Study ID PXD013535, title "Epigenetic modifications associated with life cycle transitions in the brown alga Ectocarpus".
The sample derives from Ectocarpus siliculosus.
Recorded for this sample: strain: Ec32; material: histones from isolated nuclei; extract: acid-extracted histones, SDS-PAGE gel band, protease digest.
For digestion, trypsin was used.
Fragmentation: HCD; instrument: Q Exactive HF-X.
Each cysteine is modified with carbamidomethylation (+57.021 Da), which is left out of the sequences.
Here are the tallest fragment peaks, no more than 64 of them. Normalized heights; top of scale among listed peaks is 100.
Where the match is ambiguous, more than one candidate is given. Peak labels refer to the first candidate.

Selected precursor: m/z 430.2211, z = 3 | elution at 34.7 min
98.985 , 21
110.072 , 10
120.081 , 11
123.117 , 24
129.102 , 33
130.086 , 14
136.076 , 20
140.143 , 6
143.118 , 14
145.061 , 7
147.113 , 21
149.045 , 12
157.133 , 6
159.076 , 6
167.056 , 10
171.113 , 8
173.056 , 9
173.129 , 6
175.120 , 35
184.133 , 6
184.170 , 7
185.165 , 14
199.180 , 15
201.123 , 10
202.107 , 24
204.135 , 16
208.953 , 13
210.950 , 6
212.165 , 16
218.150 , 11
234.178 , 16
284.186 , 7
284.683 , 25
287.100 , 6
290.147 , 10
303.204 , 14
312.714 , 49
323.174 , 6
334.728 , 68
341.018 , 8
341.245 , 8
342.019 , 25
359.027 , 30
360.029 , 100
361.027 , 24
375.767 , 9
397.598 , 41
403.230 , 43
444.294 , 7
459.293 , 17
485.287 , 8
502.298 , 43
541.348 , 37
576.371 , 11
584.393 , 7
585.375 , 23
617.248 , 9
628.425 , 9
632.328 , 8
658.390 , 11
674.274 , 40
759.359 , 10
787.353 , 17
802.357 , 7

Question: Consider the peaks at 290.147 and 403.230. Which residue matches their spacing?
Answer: A residue mass of 113.084, that of leucine or isoleucine (L/I), matches the observed gap of 113.083.

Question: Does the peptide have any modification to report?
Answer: No reportable modification.

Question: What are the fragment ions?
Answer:
y1+	175.120
y2+	290.147
y3+	403.230
y4+	502.298
b5+	617.248
b6+	674.274
b7+	787.353
a7+	759.359

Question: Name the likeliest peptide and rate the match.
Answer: RESEDGLVLDR, 0.99

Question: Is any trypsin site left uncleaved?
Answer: 1 altogether: after R1.

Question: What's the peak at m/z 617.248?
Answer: m/z 617.248 is labelled b5+, which refers to the first 5 residues (RESED), charge 1+.